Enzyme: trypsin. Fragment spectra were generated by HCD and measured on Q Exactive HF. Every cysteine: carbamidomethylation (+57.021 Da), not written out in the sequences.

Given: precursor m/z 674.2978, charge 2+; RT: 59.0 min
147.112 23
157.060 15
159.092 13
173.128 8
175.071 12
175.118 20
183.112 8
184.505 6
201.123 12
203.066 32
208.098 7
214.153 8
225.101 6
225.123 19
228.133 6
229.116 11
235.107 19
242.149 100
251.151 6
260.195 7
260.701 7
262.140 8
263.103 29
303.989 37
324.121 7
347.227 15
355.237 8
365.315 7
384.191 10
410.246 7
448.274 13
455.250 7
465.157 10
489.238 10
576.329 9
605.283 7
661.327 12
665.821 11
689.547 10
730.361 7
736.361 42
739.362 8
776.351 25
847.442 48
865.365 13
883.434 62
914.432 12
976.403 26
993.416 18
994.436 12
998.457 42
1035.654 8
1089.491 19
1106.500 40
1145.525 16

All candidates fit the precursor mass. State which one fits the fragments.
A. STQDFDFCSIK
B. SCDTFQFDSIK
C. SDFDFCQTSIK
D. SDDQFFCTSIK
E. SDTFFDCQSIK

C. b and y ions with a match: 3 for A, 3 for B, 11 for C, 6 for D and 5 for E.

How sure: confident
What each peak is: y1 (147.112), a2 (175.071), b2 (203.066), y2 (260.195), y3 (347.227), y4 (448.274), b4 (465.157), y5 (576.329), y6 (736.361), y7 (883.434), y8 (998.457), y9 (1145.525)